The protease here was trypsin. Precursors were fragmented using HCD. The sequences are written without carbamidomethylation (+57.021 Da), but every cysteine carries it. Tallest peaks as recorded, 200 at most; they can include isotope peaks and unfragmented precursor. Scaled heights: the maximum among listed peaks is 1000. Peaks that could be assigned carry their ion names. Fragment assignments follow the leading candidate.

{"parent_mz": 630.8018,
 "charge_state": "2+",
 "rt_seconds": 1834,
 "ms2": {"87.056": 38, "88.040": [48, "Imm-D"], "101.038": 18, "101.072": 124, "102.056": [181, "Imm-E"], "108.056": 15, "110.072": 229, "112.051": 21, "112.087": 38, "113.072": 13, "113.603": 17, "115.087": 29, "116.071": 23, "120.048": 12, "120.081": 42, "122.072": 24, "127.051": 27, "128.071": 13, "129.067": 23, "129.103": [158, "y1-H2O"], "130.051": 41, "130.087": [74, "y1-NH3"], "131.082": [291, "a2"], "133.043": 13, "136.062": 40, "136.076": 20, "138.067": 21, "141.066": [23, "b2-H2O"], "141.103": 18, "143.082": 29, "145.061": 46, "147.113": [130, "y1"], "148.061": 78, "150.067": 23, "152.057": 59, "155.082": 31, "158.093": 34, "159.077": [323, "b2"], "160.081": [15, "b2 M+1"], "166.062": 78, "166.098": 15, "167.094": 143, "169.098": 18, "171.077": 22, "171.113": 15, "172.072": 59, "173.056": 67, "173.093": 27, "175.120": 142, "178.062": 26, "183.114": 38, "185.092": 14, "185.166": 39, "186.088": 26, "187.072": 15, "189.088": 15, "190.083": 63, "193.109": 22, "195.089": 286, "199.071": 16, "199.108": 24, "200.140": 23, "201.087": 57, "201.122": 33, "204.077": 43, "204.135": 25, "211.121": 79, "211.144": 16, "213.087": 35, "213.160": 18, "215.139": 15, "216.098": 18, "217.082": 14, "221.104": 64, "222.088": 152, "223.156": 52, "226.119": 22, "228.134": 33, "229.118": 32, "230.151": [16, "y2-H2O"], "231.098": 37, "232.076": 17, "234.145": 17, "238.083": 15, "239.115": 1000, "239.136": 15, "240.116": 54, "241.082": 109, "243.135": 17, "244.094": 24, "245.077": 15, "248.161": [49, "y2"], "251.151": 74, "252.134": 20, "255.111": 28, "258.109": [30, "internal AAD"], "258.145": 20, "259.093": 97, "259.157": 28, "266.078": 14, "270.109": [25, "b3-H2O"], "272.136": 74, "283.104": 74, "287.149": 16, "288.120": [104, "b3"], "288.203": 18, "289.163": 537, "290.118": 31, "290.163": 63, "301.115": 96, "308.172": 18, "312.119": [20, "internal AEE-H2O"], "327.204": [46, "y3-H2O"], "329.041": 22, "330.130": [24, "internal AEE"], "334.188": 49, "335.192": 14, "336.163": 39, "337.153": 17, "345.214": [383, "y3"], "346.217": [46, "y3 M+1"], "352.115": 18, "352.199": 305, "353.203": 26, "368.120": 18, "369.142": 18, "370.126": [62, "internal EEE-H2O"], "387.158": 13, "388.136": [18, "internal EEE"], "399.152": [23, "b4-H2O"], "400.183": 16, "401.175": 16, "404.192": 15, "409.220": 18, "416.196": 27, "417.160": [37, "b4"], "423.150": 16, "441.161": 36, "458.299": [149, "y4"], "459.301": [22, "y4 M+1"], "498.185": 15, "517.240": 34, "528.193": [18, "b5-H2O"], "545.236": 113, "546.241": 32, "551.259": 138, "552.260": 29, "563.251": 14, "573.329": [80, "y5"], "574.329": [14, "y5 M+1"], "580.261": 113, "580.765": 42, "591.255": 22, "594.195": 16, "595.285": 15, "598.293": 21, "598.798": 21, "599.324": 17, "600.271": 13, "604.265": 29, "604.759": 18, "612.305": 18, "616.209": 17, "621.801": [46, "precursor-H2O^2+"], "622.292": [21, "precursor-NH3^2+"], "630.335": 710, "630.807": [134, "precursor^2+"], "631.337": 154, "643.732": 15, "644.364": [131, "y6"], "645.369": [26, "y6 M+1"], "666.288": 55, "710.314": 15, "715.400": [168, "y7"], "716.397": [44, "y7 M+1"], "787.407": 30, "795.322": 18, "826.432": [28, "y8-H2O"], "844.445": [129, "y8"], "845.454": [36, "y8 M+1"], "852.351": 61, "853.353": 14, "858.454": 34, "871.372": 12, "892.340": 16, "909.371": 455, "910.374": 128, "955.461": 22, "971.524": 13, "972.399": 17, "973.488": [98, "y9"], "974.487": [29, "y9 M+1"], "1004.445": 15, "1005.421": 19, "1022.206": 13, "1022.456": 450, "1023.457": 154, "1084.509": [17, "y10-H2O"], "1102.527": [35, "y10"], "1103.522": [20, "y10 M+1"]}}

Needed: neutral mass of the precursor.
From (m/z − 1.00728) × 2 we get 1259.589 Da.

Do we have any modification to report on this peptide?
No.

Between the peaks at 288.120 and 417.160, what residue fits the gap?
Taking the difference yields 129.040, in agreement with glutamate (E), residue mass 129.043.

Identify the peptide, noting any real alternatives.
  SAEEEAADLPTK 99%

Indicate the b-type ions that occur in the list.
b2, b3 and b4.